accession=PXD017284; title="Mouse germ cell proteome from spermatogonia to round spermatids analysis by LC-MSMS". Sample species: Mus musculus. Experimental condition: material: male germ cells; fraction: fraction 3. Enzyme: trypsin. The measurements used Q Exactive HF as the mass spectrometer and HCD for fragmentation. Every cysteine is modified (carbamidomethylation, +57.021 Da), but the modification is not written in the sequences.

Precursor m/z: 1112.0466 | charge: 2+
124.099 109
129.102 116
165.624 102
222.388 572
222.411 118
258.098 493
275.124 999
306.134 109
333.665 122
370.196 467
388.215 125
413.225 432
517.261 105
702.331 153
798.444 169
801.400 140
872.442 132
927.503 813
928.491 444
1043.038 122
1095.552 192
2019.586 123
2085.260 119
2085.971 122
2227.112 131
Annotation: 275.124 is b2+; 370.196 is b3-H2O+; 702.331 is b6+; 801.400 is b7+; 872.442 is y7+; 388.215 is b3+; 129.102 is y1-H2O+; 517.261 is b4+
Peptide call: HHLENAVEGHVQTFTFTQK, 90%
Mods: none
Theoretical neutral mass: 2222.0869 Da
Precursor mass error: -3.7 ppm
From protein: E3 ubiquitin-protein ligase UBR2 (Ubr2, Q6WKZ8)
Measured neutral mass: 2222.079 Da
Order not shown by the fragments: N5-A6, E8-Q12, T13-K19